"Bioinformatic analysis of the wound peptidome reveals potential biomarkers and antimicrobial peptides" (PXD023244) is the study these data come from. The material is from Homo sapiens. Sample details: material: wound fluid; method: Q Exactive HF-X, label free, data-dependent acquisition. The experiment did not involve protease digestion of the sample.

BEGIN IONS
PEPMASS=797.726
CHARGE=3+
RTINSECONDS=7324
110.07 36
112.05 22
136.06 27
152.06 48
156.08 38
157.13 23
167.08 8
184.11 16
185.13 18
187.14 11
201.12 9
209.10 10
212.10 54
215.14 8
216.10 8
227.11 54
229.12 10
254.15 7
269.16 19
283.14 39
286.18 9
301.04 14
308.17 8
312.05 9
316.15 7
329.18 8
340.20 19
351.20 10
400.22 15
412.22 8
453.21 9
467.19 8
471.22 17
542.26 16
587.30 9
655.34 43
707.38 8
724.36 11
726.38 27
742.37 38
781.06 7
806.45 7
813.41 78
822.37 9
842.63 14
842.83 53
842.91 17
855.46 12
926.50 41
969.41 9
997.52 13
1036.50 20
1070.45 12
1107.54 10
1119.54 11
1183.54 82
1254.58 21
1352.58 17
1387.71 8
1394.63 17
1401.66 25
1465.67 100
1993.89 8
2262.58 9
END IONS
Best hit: LTNAVAHVDDM(ox)PNALSALSDLHA, probability 0.99
Modifications: oxidation on M11
Calculated monoisotopic mass: 2390.1536 Da
Explained intensity: 61%
Backbone bonds with an ion: 15 of 22
From protein: Hemoglobin subunit alpha (HBA1, P69905)
Location: 67-89
Taxon: Homo sapiens
Observed mass: 2390.156 Da
Interpreted peaks:
m/z 110.07: immonium H
m/z 157.13: AL-CO internal
m/z 184.11: PN-CO internal
m/z 185.13: AL internal
m/z 187.14: a2
m/z 201.12: LS internal
m/z 209.10: y2-H2O
m/z 212.10: PN internal
m/z 215.14: b2
m/z 216.10: TN internal
m/z 227.11: y2
m/z 229.12: DL internal
m/z 283.14: PNA internal
m/z 308.17: VAH internal
m/z 316.15: LSD internal
m/z 329.18: b3
m/z 340.20: y3
m/z 400.22: b4
m/z 453.21: SDLH internal
m/z 467.19: HVDD internal
m/z 542.26: y5
m/z 655.34: y6
m/z 707.38: b7
m/z 726.38: y7
m/z 806.45: b8
m/z 813.41: y8
m/z 926.50: y9
m/z 997.52: y10
m/z 1036.50: b10
m/z 1119.54: b11-CH4SO
m/z 1183.54: b11
m/z 1394.63: b13
m/z 1465.67: b14